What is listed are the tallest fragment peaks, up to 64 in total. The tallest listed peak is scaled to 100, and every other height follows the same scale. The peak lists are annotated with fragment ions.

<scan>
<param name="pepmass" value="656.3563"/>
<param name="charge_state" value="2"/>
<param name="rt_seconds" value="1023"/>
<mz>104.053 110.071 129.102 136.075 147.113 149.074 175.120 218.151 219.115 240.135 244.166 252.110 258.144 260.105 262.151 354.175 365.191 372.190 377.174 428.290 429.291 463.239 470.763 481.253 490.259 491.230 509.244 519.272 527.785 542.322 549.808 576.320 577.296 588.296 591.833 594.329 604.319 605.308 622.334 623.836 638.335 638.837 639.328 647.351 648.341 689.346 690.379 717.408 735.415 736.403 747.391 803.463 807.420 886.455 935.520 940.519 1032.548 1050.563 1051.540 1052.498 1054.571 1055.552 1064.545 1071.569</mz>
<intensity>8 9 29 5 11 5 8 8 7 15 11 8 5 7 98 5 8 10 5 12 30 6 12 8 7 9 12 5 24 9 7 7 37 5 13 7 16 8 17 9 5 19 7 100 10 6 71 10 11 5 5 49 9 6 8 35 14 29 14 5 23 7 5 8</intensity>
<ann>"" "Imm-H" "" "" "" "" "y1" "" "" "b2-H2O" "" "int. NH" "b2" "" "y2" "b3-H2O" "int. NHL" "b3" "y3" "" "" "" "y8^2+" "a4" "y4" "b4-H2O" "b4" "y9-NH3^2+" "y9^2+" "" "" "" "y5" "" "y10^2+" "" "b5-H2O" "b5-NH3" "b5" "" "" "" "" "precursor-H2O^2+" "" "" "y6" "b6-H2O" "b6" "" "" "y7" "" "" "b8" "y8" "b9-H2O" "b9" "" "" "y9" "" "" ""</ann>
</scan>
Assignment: EKNHLLSLDSR - high
Mods: none; Formula: C55H94N18O19; Calculated mass: 1310.6943 Da; Backbone bonds with an ion: 10 of 10; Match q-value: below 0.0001; Protein: NAD kinase (nadK, F0RD64); Residues: 238-248; Organism: Cellulophaga lytica; Measured neutral mass: 1310.698 Da; Order not fixed by the main ion series: none

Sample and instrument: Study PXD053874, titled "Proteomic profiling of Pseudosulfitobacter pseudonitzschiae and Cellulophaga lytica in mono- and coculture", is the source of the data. Organisms in this study: Cellulophaga lytica and Pseudosulfitobacter pseudonitzschiae. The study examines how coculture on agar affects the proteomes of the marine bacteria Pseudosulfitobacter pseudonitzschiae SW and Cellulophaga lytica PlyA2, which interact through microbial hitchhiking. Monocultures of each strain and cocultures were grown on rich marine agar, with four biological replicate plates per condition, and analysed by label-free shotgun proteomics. Sample conditions: material: cells from agar colonies; medium: RMAR agar (1.2% agar). Protease: trypsin. The mass spectrometer used was Orbitrap Exploris 480, with HCD as the fragmentation method.